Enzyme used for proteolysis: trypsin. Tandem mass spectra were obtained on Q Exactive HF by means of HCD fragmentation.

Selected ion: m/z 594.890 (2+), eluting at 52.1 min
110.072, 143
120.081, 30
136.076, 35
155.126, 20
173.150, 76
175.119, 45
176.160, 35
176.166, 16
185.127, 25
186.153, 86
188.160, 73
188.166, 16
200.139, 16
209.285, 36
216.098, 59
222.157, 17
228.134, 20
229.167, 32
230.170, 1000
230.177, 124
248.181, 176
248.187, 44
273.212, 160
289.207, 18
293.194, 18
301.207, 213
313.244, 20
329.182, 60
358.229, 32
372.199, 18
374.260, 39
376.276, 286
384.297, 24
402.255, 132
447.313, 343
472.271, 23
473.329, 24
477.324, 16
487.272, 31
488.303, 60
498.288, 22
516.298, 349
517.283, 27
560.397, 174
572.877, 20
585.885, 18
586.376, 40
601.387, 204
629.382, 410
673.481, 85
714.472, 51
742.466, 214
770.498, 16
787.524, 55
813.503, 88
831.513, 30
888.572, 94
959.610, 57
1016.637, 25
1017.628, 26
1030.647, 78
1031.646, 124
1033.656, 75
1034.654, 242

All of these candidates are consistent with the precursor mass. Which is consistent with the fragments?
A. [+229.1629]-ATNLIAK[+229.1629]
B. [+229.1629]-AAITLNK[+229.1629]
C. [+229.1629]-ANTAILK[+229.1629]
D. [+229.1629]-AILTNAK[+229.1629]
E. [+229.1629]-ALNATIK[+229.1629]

The answer is [+229.1629]-ATNLIAK[+229.1629], option A.

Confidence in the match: 0.99
Assigned peaks: 376.276: y1; 447.313: y2; 560.397: y3; 673.481: y4; 787.524: y5; 888.572: y6; 301.207: b1; 402.255: b2; 516.298: b3; 629.382: b4; 742.466: b5; 813.503: b6; 770.498: y5-NH3; 498.288: b3-H2O; 273.212: a1; 374.260: a2; 488.303: a3; 601.387: a4; 714.472: a5; 585.885: precursor-H2O++; 586.376: precursor-NH3++; 185.127: IA internal; 200.139: NL-CO internal; 216.098: TN internal; 228.134: NL internal; 329.182: TNL internal; 230.170: tag ion